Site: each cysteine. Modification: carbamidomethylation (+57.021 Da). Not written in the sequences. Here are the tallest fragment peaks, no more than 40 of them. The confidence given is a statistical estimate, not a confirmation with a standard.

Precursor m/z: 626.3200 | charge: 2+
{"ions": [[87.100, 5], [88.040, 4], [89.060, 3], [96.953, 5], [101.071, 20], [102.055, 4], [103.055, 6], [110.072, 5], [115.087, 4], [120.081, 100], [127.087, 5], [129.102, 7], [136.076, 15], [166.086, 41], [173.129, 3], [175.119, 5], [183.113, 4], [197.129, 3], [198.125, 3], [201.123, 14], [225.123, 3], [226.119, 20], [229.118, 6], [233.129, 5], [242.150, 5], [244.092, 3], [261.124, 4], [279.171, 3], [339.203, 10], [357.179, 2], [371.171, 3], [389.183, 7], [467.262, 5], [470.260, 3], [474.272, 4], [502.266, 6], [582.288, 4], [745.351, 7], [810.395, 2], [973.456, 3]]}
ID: YPQLQDLDIF
Certainty: low, 45%
Could also be: YPQLQDLDLF, low, 45%
Neutral mass: 1250.625 Da
Peak identities, taking the likeliest candidate: {"88.040": "immonium D", "101.071": "immonium Q", "120.081": "immonium F", "136.076": "immonium Y", "166.086": "y1", "198.125": "PQ-CO internal", "201.123": "DL-CO internal", "226.119": "PQ internal", "229.118": "DL internal", "233.129": "a2", "242.150": "QL internal", "244.092": "QD internal", "261.124": "b2", "279.171": "y2", "339.203": "PQL internal", "357.179": "LQD internal", "371.171": "b3-H2O", "389.183": "b3", "467.262": "PQLQ internal", "470.260": "LQDL internal", "474.272": "a4", "502.266": "b4", "582.288": "PQLQD internal", "745.351": "b6", "973.456": "b8"}

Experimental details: Protease used: trypsin. Note that fragmentation was by HCD.